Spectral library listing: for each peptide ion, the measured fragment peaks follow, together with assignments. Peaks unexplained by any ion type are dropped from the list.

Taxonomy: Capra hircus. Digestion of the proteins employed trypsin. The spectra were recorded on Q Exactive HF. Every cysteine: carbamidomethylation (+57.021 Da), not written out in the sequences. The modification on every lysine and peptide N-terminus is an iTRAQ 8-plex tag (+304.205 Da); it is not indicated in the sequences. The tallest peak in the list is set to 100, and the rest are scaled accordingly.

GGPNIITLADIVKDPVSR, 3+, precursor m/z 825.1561
mz=458.27 int=100 [y_4]
mz=630.35 int=40 [b_4]
mz=743.43 int=25 [b_5]
mz=419.25 int=16 [b_2]
mz=362.23 int=14 [b_1]
mz=715.44 int=12 [a_5]
mz=175.12 int=11 [y_1]
mz=212.10 int=10 [int. PN]
mz=856.52 int=10 [b_6]
mz=441.25 int=7 [y_4-NH3]
mz=939.55 int=7 [b_7-H2O]
mz=1618.96 int=6 [y_12 iso1]
mz=1256.72 int=6 [b_10]
mz=1403.82 int=6 [y_10]
mz=197.13 int=5 [int. PV]
mz=573.30 int=5 [y_5]
mz=440.26 int=5 [y_4-H2O]
mz=1332.78 int=5 [y_9]
mz=1104.67 int=5 [y_7]
mz=957.57 int=5 [b_7]
mz=1617.96 int=5 [y_12]
mz=1005.59 int=4 [y_6]
mz=169.13 int=4 [int. PV-CO]
mz=1217.75 int=4 [y_8]
mz=215.14 int=4 [int. IT]
ID confidence: 99%

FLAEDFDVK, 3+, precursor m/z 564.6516
mz=451.31 int=100 [y_1]
mz=452.28 int=85 [b_1]
mz=880.46 int=33 [b_5]
mz=636.40 int=30 [b_3]
mz=550.38 int=25 [y_2]
mz=305.21 int=23 [cleaved tag]
mz=102.06 int=21 [E immonium]
mz=424.28 int=18 [a_1]
mz=665.41 int=16 [y_3]
mz=537.37 int=14 [a_2]
ID confidence: 99%

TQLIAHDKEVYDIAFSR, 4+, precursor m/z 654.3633
mz=110.07 int=100 [H immonium]
mz=534.31 int=61 [b_2]
mz=647.40 int=48 [b_3]
mz=593.34 int=39 [y_5]
mz=175.12 int=18 [y_1]
mz=871.43 int=16 [y_7]
mz=406.26 int=14 [b_1]
mz=101.07 int=14 [Q immonium]
mz=831.52 int=14 [b_5]
mz=136.08 int=13 [Y immonium]
mz=480.26 int=13 [y_4]
mz=708.37 int=12 [y_6]
mz=305.21 int=12 [cleaved tag]
mz=760.48 int=11 [b_4]
mz=516.30 int=11 [b_2-H2O]
mz=506.32 int=11 [a_2]
mz=619.40 int=11 [a_3]
mz=970.50 int=10 [y_8]
mz=1099.54 int=8 [y_9]
mz=823.94 int=8 [y_11²⁺]
mz=766.42 int=7 [y_10²⁺]
ID confidence: 99%

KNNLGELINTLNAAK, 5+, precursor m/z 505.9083
mz=483.30 int=100 [b_3²⁺]
mz=632.87 int=84 [b_6²⁺]
mz=451.31 int=60 [y_1]
mz=689.42 int=39 [b_7²⁺]
mz=369.26 int=38 [b_1²⁺]
mz=426.28 int=35 [b_2²⁺]
mz=522.35 int=34 [y_2]
mz=568.35 int=21 [b_5²⁺]
mz=539.84 int=18 [b_4²⁺]
mz=707.43 int=17 [y_4]
mz=593.39 int=17 [y_3]
mz=305.21 int=15 [cleaved tag]
mz=216.10 int=13 [int. NT]
mz=187.07 int=13 [int. GE]
mz=198.09 int=12 [int. NT-H2O]
mz=102.06 int=10 [E immonium]
mz=228.13 int=10 [int. NL]
mz=300.15 int=9 [int. LGE]
mz=624.36 int=9 [b_6-NH3²⁺]
mz=745.96 int=7 [b_8²⁺]
mz=474.79 int=7 [b_3-NH3²⁺]
ID confidence: 99%